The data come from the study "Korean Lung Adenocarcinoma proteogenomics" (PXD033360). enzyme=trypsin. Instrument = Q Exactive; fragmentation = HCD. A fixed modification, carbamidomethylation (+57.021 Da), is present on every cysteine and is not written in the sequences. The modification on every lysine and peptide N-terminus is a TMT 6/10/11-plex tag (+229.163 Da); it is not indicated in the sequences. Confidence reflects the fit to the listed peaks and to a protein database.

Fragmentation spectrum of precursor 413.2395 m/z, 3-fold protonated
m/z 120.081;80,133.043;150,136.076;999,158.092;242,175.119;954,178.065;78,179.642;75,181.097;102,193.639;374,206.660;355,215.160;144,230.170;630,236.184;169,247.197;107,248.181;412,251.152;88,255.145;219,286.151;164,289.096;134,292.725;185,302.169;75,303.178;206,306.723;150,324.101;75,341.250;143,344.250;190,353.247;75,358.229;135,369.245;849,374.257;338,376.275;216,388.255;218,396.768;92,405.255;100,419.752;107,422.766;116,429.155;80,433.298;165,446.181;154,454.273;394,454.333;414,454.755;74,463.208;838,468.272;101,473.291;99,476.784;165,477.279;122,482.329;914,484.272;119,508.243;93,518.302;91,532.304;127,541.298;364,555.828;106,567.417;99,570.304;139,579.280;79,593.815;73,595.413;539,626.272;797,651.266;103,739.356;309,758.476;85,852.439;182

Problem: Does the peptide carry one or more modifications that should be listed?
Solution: None.

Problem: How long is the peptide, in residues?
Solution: 7 residues long.

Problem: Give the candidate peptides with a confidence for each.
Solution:
#1 RLLYCQR: 99%

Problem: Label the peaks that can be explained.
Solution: imm(C(cam)) at 133.043 | imm(Y) at 136.076 | y1-NH3 at 158.092 | y1 at 175.119 | b1^2 at 193.639 | whole tag at 230.170 | y2-NH3 at 286.151 | int CQ at 289.096 | y2 at 303.178 | b3^2 at 306.723 | int YC at 324.101 | b4^2 at 388.255 | y3-NH3 at 446.181 | y3 at 463.208 | b5^2 at 468.272 | b2-NH3 at 482.329 | b6^2 at 532.304 | b3-NH3 at 595.413 | y4 at 626.272 | y5 at 739.356 | b4-NH3 at 758.476 | y6 at 852.439